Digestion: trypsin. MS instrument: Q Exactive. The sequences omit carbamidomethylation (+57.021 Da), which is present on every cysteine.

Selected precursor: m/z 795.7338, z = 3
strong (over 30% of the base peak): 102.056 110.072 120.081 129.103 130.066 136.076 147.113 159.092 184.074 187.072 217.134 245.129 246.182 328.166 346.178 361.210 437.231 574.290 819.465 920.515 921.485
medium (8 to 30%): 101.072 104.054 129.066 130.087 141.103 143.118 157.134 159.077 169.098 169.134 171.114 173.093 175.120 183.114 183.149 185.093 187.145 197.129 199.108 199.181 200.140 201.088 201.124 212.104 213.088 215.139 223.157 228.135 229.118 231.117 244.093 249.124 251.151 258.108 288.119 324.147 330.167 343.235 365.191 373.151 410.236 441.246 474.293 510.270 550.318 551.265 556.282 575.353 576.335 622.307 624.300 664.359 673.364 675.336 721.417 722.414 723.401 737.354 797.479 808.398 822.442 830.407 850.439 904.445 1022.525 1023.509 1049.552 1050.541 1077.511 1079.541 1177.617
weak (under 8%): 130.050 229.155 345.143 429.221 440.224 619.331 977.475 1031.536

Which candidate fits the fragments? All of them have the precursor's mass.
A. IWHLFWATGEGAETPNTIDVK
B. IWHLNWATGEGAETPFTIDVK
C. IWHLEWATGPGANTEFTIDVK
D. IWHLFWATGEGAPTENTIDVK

Choose B, IWHLNWATGEGAETPFTIDVK. Matched b and y ions per candidate: 6 for A, 17 for B, 7 for C and 6 for D.

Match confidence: very high, 99%
Matched peaks:
E immonium 102.056
H immonium 110.072
F immonium 120.081
y1-H2O 129.103
y1-NH3 130.087
y1 147.113
W immonium 159.092
y2-NH3 229.155
int GEG 244.093
y2 246.182
int EGA 258.108
int TGE 288.119
int TPF-H2O 328.166
int TID 330.167
int TGEG 345.143
int TPF 346.178
y3 361.210
y7++ 410.236
b3 437.231
y4 474.293
b4 550.318
int PFTID 574.290
b11-H2O++ 624.300
b5 664.359
y6 722.414
y7 819.465
a6 822.442
b6 850.439
b7-NH3 904.445
y8 920.515
b7 921.485
b8 1022.525
y9-H2O 1031.536
y9 1049.552
b9 1079.541
y11 1177.617